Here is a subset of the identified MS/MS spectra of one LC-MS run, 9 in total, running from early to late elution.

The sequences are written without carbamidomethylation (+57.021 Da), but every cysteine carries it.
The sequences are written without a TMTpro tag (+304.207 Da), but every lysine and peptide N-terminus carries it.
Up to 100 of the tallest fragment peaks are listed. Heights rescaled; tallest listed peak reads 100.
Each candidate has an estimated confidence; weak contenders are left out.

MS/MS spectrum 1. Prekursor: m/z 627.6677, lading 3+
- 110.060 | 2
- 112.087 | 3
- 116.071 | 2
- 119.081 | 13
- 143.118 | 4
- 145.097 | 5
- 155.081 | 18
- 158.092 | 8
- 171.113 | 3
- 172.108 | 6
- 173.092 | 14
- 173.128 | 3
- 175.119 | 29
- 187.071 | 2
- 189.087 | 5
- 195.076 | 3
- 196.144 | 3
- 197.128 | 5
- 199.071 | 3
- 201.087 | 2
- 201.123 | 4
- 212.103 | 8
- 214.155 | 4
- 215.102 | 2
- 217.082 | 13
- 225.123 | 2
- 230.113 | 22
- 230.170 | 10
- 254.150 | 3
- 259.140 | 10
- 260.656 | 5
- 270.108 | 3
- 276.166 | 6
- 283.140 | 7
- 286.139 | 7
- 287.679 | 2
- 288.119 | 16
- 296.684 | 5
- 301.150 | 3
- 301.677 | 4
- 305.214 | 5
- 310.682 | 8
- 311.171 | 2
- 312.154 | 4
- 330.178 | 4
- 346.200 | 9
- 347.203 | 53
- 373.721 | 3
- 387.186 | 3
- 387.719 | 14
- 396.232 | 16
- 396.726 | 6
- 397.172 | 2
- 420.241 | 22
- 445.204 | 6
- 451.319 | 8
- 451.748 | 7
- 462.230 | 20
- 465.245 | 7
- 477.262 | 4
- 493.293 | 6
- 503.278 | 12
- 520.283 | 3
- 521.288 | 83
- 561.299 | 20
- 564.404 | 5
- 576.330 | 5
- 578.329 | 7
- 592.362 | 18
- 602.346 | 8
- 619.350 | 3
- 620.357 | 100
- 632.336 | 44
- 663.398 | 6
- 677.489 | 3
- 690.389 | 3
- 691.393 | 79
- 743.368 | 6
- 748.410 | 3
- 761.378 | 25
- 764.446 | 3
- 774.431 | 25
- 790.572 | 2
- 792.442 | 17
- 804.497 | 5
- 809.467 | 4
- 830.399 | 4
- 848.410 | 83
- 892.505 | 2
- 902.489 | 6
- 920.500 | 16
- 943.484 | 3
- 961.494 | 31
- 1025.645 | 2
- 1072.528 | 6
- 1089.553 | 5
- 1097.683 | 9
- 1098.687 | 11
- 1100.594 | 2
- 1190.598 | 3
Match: DTVATQLSEAVDATR (very strong)
Intensity explained: 80%
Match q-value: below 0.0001
Taxon: Homo sapiens
Residues whose order the peaks leave open: none
Marked peaks:
m/z 112.09: Imm-R-NH3
m/z 143.12: internal VA-CO
m/z 145.10: internal AT-CO
m/z 155.08: internal AT-H2O
m/z 158.09: y1-NH3
m/z 171.11: internal VA
m/z 173.09: internal AT
m/z 173.13: internal TV-CO
m/z 175.12: y1
m/z 187.07: internal DA
m/z 189.09: internal SE-CO
m/z 199.07: internal SE-H2O
m/z 201.09: internal EA
m/z 201.12: internal TV
m/z 212.10: internal TQ-H2O
m/z 215.10: internal VD
m/z 217.08: internal SE
m/z 230.11: internal TQ
m/z 259.14: y2-NH3
m/z 270.11: internal SEA-H2O
m/z 276.17: y2
m/z 283.14: internal ATQ-H2O
m/z 286.14: internal AVD
m/z 288.12: internal SEA
m/z 301.15: internal ATQ
m/z 305.21: tag ion
m/z 330.18: y3-NH3
m/z 347.20: y3
m/z 387.19: internal SEAV
m/z 420.24: b1
m/z 445.20: y4-NH3
m/z 462.23: y4
m/z 493.29: a2
m/z 503.28: b2-H2O
m/z 521.29: b2
m/z 561.30: y5
m/z 592.36: a3
m/z 602.35: b3-H2O
m/z 620.36: b3
m/z 632.34: y6
m/z 663.40: a4
m/z 691.39: b4
m/z 743.37: y7-H2O
m/z 761.38: y7
m/z 764.45: a5
m/z 774.43: b5-H2O
m/z 792.44: b5
m/z 830.40: y8-H2O
m/z 848.41: y8
m/z 892.51: a6
m/z 902.49: b6-H2O
m/z 920.50: b6
m/z 943.48: y9-H2O
m/z 961.49: y9
m/z 1072.53: y10-NH3
m/z 1089.55: y10
m/z 1190.60: y11

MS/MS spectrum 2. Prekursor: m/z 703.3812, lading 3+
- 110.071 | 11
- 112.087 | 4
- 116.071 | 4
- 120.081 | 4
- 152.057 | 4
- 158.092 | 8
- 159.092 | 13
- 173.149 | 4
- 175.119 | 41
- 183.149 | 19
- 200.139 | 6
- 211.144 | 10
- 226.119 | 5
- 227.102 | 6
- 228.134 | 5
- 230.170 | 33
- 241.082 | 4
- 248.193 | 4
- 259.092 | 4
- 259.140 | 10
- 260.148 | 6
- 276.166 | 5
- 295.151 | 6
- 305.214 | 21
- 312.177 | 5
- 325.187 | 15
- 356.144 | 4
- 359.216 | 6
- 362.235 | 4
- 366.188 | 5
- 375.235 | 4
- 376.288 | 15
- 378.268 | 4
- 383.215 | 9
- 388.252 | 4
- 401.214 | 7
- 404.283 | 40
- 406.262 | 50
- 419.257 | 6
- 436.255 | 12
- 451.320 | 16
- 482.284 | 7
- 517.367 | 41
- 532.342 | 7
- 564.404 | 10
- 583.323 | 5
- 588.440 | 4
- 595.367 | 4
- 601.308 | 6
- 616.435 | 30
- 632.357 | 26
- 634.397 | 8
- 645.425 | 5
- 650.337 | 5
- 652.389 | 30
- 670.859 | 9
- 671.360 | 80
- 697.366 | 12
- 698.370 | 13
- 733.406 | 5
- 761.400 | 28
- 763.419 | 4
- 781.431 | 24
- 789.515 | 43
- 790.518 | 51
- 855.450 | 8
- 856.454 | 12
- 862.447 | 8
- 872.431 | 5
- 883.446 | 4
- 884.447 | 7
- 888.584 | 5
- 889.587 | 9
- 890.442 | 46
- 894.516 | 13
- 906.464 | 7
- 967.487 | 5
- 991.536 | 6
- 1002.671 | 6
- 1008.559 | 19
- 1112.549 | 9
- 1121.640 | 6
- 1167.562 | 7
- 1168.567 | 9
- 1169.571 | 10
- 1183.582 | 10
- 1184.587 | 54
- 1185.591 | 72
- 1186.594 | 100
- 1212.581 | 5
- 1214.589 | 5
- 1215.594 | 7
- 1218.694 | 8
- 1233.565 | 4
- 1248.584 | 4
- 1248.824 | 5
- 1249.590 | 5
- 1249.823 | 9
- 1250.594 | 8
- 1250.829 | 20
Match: TPEEEPLNLEGLVAHR (very strong)
Intensity explained: 30%
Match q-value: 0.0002
Taxon: Homo sapiens
Residues whose order the peaks leave open: P2-E3
Marked peaks:
m/z 110.07: Imm-H
m/z 112.09: Imm-R-NH3
m/z 158.09: y1-NH3
m/z 175.12: y1
m/z 295.15: y2-NH3
m/z 305.21: tag ion
m/z 312.18: y2
m/z 325.19: internal PLN
m/z 356.14: internal PEE
m/z 366.19: y3-NH3
m/z 378.27: a1
m/z 383.22: y3
m/z 406.26: b1
m/z 482.28: y4
m/z 595.37: y5
m/z 632.36: b3
m/z 652.39: y6
m/z 733.41: a4
m/z 761.40: b4
m/z 763.42: y7-H2O
m/z 781.43: y7
m/z 862.45: a5
m/z 872.43: b5-H2O
m/z 890.44: b5
m/z 894.52: y8
m/z 991.54: y9-NH3
m/z 1008.56: y9
m/z 1121.64: y10
m/z 1218.69: y11

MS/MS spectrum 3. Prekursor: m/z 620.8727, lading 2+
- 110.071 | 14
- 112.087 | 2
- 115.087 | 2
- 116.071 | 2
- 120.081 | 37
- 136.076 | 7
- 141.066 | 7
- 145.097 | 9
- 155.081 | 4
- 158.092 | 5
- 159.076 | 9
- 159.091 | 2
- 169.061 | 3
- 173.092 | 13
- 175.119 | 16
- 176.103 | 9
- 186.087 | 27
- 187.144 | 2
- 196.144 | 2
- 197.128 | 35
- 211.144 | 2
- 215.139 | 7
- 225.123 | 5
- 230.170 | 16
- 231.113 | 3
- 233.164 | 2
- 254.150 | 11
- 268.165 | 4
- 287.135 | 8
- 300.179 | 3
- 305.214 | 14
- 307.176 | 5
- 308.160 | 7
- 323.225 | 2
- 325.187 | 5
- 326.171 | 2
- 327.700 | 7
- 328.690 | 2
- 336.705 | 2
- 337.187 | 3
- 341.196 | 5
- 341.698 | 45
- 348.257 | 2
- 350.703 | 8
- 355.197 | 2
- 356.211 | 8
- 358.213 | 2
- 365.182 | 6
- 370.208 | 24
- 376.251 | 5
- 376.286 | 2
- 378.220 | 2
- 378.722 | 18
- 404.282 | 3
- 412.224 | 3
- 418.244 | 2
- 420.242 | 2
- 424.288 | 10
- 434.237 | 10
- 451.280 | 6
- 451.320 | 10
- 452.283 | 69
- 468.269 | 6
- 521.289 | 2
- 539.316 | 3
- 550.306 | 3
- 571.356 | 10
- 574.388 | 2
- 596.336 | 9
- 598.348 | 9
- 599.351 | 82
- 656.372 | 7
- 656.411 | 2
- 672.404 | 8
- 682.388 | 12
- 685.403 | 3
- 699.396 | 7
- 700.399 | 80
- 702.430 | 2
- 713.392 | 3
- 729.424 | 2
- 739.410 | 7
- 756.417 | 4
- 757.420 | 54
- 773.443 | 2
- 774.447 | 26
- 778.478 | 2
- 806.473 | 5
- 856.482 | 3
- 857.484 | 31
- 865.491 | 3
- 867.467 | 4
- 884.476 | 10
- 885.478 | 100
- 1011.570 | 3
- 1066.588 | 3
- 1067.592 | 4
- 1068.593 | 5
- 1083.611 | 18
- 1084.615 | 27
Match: AYGPLFLR (strong)
Intensity explained: 11%
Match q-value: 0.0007
Taxon: Homo sapiens
Residues whose order the peaks leave open: P4-L5, F6-L7
Marked peaks:
m/z 112.09: Imm-R-NH3
m/z 120.08: Imm-F
m/z 136.08: Imm-Y
m/z 158.09: y1-NH3
m/z 175.12: y1
m/z 305.21: tag ion
m/z 348.26: a1
m/z 376.25: b1
m/z 418.24: y3-NH3
m/z 539.32: b2
m/z 596.34: b3
m/z 685.40: y6-NH3
m/z 702.43: y6
m/z 778.48: a5
m/z 806.47: b5
m/z 865.49: y7

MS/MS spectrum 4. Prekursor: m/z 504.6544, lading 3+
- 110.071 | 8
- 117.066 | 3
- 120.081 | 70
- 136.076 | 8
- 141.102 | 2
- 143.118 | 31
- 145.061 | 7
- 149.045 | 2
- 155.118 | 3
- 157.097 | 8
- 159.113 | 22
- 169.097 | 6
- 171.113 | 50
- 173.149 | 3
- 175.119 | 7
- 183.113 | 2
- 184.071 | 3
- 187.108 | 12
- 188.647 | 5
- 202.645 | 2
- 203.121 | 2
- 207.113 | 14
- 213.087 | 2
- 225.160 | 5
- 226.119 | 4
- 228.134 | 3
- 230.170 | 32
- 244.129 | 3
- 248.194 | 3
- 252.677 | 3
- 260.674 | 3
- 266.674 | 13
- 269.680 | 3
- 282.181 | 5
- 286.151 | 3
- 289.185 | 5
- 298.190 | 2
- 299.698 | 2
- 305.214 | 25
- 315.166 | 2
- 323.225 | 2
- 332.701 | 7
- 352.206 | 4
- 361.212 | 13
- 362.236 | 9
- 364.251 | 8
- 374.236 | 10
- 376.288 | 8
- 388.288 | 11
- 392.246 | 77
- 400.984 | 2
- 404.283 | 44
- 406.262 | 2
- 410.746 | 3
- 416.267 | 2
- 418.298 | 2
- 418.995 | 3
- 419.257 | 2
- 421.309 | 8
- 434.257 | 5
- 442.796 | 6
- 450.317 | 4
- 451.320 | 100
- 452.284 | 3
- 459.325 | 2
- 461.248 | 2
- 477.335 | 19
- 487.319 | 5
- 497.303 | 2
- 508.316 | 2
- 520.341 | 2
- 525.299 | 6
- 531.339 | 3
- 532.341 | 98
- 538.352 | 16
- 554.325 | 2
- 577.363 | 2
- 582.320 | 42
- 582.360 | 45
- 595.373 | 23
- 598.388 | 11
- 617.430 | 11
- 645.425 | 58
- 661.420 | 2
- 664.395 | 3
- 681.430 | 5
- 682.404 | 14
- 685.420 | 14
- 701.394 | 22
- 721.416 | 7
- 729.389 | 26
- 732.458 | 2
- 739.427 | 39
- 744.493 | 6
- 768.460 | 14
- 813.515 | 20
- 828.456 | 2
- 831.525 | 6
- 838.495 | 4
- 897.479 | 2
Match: VQLVSVMK (very strong)
Intensity explained: 35%
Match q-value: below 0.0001
Taxon: Homo sapiens
Residues whose order the peaks leave open: none
Marked peaks:
m/z 305.21: tag ion
m/z 332.70: y3-NH3^2+
m/z 376.29: a1
m/z 404.28: b1
m/z 451.32: y1
m/z 532.34: b2
m/z 582.36: y2
m/z 617.43: a3
m/z 645.43: b3
m/z 681.43: y3
m/z 744.49: b4
m/z 768.46: y4
m/z 813.52: b5-H2O
m/z 831.53: b5

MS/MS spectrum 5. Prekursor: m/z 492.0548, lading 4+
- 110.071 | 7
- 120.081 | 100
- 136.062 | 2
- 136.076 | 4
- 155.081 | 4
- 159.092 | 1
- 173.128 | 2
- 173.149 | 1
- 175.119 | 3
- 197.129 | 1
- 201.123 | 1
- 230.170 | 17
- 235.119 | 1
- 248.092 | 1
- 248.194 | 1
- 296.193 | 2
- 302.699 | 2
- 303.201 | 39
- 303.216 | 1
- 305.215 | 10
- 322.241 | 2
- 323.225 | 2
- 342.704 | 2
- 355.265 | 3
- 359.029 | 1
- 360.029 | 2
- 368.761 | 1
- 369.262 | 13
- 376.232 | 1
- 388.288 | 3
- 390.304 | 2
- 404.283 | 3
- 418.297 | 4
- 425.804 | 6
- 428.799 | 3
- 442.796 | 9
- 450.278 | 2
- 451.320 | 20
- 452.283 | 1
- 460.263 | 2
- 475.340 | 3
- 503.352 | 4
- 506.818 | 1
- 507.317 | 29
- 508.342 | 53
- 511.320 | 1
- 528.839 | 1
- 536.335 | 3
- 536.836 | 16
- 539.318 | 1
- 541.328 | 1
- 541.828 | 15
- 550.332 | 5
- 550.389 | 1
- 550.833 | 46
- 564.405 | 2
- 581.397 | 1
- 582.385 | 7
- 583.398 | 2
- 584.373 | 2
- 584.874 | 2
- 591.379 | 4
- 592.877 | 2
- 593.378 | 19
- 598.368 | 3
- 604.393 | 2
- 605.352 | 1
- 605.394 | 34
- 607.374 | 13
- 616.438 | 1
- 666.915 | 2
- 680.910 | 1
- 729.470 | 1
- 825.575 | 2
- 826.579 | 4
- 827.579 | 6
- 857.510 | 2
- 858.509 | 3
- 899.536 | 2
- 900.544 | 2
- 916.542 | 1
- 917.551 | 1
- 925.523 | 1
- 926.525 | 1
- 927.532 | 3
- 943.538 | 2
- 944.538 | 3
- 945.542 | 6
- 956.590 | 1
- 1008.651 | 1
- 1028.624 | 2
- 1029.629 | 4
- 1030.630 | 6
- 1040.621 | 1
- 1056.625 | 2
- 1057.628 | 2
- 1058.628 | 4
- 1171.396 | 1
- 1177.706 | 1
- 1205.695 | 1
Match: KFESLFPGK (very strong)
Intensity explained: 62%
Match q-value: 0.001
Taxon: Homo sapiens
Residues whose order the peaks leave open: none
Marked peaks:
m/z 120.08: Imm-F
m/z 155.08: internal PG
m/z 173.13: internal SL-CO
m/z 201.12: internal SL
m/z 303.20: y3^2+
m/z 305.22: tag ion
m/z 369.26: b1^2+
m/z 442.80: b2^2+
m/z 451.32: y1
m/z 507.32: b3^2+
m/z 508.34: y2
m/z 541.83: b4-H2O^2+
m/z 550.83: b4^2+
m/z 598.37: b5-H2O^2+
m/z 605.39: y3
m/z 607.37: b5^2+
m/z 680.91: b6^2+

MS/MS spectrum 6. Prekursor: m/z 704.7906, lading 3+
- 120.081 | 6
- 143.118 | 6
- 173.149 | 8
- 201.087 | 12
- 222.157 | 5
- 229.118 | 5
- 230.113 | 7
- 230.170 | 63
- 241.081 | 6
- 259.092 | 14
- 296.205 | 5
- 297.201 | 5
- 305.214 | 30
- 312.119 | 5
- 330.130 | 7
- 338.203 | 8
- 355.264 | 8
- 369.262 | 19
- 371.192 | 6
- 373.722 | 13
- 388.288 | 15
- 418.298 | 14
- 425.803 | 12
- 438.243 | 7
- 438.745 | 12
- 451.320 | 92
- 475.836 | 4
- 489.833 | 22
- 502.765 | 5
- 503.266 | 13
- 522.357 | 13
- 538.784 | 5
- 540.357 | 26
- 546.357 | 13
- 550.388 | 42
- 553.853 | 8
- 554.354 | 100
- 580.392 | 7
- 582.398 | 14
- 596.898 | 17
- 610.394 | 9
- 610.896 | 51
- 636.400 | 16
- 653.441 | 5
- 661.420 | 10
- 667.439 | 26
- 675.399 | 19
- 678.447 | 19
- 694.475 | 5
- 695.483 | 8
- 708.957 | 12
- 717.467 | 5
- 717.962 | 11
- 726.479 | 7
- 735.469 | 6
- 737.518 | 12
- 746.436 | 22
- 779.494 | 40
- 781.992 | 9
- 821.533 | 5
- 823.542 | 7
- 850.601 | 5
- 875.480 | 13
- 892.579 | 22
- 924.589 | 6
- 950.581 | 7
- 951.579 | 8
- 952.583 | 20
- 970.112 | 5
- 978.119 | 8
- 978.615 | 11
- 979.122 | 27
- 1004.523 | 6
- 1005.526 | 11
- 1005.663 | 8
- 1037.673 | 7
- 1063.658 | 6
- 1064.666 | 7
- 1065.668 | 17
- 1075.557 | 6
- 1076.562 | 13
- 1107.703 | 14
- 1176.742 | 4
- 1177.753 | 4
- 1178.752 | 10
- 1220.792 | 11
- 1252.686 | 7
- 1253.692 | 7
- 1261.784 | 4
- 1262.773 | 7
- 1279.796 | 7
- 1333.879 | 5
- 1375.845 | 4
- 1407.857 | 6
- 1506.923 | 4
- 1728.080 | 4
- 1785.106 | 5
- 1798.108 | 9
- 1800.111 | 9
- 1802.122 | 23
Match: KIQEILTQVK (very strong)
Intensity explained: 44%
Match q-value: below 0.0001
Taxon: Homo sapiens
Residues whose order the peaks leave open: none
Marked peaks:
m/z 230.11: internal TQ
m/z 305.21: tag ion
m/z 369.26: b1^2+
m/z 371.19: internal IQE
m/z 425.80: b2^2+
m/z 451.32: y1
m/z 489.83: b3^2+
m/z 550.39: y2
m/z 554.35: b4^2+
m/z 610.90: b5^2+
m/z 661.42: y3-NH3
m/z 667.44: b6^2+
m/z 678.45: y3
m/z 708.96: b7-H2O^2+
m/z 717.96: b7^2+
m/z 737.52: b1
m/z 779.49: y4
m/z 781.99: b8^2+
m/z 850.60: b2
m/z 892.58: y5
m/z 1005.66: y6
m/z 1107.70: b4
m/z 1220.79: b5
m/z 1262.77: y8
m/z 1333.88: b6
m/z 1375.85: y9
Looks chimeric with: LQEAEEAVEAVNAK (3+), giving y2 522.36, b2 546.36, y3 636.40, b3 675.40, y4 735.47, b4 746.44, b5 875.48, b6 1004.52, b7 1075.56

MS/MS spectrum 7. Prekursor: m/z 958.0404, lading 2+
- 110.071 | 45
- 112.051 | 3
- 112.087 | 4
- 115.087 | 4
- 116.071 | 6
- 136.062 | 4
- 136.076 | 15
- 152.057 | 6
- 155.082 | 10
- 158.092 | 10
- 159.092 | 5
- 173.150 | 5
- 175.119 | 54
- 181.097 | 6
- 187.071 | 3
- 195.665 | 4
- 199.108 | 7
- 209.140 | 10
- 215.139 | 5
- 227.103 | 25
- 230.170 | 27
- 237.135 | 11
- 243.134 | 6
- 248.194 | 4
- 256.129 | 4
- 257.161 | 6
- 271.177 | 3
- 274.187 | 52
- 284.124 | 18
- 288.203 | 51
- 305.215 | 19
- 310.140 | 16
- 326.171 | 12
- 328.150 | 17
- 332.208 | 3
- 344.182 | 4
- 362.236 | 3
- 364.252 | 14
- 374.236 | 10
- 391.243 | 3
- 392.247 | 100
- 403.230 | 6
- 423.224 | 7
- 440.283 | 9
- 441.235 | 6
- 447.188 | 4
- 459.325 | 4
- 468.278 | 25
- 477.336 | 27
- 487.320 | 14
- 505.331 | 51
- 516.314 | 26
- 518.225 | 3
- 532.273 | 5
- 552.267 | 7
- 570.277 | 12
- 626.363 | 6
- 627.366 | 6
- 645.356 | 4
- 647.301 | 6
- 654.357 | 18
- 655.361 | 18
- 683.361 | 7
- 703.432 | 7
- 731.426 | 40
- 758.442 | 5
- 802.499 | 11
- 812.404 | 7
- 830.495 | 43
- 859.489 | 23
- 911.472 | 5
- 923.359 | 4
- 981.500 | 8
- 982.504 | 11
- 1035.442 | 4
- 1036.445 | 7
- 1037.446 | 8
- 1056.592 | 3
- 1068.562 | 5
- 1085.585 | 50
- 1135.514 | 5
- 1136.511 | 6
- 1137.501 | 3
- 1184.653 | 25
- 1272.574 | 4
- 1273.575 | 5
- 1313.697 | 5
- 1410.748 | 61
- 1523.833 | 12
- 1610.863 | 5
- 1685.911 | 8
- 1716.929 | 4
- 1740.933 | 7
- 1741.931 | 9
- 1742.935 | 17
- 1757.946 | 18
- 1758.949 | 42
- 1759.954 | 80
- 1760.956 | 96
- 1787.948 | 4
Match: SLPEVPETIELEVR (very strong)
Intensity explained: 52%
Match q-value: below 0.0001
Taxon: Homo sapiens
Residues whose order the peaks leave open: P6-E7
Marked peaks:
m/z 112.09: Imm-R-NH3
m/z 158.09: y1-NH3
m/z 175.12: y1
m/z 199.11: internal PE-CO
m/z 215.14: internal TI
m/z 227.10: internal PE
m/z 243.13: internal IE
m/z 257.16: y2-NH3
m/z 274.19: y2
m/z 305.22: tag ion
m/z 310.14: internal PET-H2O
m/z 326.17: internal PEV
m/z 328.15: internal PET
m/z 344.18: internal ETI
m/z 364.25: a1
m/z 392.25: b1
m/z 403.23: y3
m/z 423.22: internal PEVP
m/z 441.24: internal PETI
m/z 477.34: a2
m/z 487.32: b2-H2O
m/z 505.33: b2
m/z 516.31: y4
m/z 552.27: internal PEVPE
m/z 570.28: internal PETIE
m/z 645.36: y5
m/z 683.36: internal PETIEL
m/z 703.43: a4
m/z 731.43: b4
m/z 758.44: y6
m/z 802.50: a5
m/z 830.50: b5
m/z 859.49: y7
m/z 1056.59: b7
m/z 1068.56: y9-NH3
m/z 1085.59: y9
m/z 1184.65: y10
m/z 1313.70: y11
m/z 1410.75: y12
m/z 1523.83: y13
Looks chimeric with: YWPTEPGEYAVHVICDDEDIR (3+), giving y2 288.20, y4 532.27, y5 647.30, b2 654.36, b5 981.50, y8 1035.44

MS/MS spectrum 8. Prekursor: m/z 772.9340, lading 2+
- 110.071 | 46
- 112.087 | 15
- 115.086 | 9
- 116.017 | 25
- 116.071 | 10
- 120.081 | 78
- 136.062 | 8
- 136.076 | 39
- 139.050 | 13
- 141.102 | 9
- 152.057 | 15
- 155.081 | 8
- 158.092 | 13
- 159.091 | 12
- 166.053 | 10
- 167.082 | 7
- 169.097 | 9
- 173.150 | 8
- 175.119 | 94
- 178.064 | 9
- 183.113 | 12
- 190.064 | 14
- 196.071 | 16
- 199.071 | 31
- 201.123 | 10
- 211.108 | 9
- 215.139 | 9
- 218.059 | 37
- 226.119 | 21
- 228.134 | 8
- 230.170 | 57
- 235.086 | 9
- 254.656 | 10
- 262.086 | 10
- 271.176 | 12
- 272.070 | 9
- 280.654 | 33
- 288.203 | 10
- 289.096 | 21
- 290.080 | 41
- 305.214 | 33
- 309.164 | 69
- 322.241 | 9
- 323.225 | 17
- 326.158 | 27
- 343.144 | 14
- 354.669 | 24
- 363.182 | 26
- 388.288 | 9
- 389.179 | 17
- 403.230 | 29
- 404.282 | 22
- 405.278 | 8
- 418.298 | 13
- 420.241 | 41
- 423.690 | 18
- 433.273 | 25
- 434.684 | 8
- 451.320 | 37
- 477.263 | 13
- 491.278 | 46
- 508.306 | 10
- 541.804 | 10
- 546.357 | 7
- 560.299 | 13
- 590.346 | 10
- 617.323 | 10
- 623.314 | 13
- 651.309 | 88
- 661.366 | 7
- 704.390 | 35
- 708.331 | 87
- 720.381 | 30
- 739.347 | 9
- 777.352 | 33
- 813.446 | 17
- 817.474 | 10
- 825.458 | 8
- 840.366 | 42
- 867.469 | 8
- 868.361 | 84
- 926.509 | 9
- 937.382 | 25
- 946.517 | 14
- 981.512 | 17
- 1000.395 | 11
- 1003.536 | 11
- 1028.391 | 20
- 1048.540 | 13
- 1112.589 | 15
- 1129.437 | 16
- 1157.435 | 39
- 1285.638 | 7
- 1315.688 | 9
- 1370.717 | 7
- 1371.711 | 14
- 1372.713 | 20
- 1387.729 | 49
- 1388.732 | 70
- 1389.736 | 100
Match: QWTFNYILR (very strong)
Intensity explained: 17%
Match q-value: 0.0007
Taxon: Homo sapiens
Residues whose order the peaks leave open: Y6-I7
Marked peaks:
m/z 112.09: Imm-R-NH3
m/z 120.08: Imm-F
m/z 136.08: Imm-Y
m/z 158.09: y1-NH3
m/z 159.09: Imm-W
m/z 175.12: y1
m/z 271.18: y2-NH3
m/z 288.20: y2
m/z 305.21: tag ion
m/z 405.28: a1
m/z 433.27: b1
m/z 661.37: y5-NH3
m/z 825.46: y6
m/z 867.47: b4
m/z 926.51: y7
m/z 981.51: b5
m/z 1112.59: y8

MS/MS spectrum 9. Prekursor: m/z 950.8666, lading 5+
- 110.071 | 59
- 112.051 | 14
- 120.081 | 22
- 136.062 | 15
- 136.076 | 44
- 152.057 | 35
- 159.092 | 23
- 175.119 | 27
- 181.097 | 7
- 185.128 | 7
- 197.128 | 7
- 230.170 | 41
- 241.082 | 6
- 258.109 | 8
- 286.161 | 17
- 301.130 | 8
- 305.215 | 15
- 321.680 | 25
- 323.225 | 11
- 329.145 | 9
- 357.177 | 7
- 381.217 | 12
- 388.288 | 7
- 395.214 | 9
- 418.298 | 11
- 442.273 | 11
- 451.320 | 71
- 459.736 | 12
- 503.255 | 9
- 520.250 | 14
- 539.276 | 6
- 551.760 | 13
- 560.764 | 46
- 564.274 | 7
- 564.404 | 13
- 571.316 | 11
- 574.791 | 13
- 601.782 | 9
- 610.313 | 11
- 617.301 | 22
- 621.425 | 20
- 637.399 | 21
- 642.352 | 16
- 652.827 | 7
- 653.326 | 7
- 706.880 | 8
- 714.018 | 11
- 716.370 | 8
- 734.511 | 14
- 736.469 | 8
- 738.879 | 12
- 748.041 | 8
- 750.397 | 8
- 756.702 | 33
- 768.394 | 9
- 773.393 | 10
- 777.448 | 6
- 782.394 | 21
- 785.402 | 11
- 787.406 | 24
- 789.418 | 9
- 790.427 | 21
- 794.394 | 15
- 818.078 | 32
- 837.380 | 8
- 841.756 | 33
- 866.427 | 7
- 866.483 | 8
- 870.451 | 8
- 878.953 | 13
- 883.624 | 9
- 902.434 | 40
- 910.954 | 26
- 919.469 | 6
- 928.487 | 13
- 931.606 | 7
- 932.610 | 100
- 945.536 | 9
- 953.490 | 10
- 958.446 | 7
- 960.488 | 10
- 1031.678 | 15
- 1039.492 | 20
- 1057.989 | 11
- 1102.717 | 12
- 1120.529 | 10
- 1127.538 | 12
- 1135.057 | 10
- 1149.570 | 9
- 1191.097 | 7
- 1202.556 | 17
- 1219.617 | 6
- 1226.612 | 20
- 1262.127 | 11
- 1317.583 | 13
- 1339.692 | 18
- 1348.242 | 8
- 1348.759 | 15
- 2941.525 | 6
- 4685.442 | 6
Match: HEAFESDLAAHQDRVEQIAAIAQELNELDYHDAVNVNDR (very strong)
Intensity explained: 49%
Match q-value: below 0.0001
Taxon: Homo sapiens
Residues whose order the peaks leave open: S6-D7, L8-A9, A10-E16, A22-Q23, E24-L25, N26-L28, V36-D38
Marked peaks:
m/z 110.07: Imm-H
m/z 120.08: Imm-F
m/z 136.08: Imm-Y
m/z 175.12: y1
m/z 185.13: internal LA
m/z 258.11: internal EQ
m/z 286.16: b2^2+
m/z 301.13: internal YH
m/z 305.22: tag ion
m/z 321.68: b3^2+
m/z 329.15: internal AQE
m/z 357.18: internal VEQ
m/z 395.21: b4^2+
m/z 442.27: b1
m/z 459.74: b5^2+
m/z 503.26: y4
m/z 520.25: y9^2+
m/z 551.76: b7-H2O^2+
m/z 560.76: b7^2+
m/z 571.32: b2
m/z 601.78: y10^2+
m/z 617.30: y5
m/z 642.35: b3
m/z 652.83: b9^2+
m/z 653.33: b9^2+ isotope
m/z 714.02: b16^3+
m/z 716.37: y6
m/z 756.70: b17^3+
m/z 787.41: y7
m/z 789.42: b4
m/z 794.39: b18^3+
m/z 818.08: b19^3+
m/z 837.38: y14^2+
m/z 841.76: b20^3+
m/z 902.43: y8
m/z 958.45: y16^2+
m/z 1039.49: y9
m/z 1057.99: y18^2+
m/z 1120.53: b7
m/z 1149.57: y30^3+
m/z 1191.10: b18^2+
m/z 1202.56: y10
m/z 1226.61: b19^2+
m/z 1262.13: b20^2+
m/z 1317.58: y11

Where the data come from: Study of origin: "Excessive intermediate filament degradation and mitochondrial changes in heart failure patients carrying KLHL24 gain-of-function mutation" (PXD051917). Organism of origin: Homo sapiens. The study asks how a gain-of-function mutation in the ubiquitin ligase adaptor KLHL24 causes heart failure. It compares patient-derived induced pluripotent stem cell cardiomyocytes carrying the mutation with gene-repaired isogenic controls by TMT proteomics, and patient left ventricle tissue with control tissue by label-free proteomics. Proteins were digested with trypsin. The mass spectrometer used was Orbitrap Exploris 480, with HCD as the fragmentation method.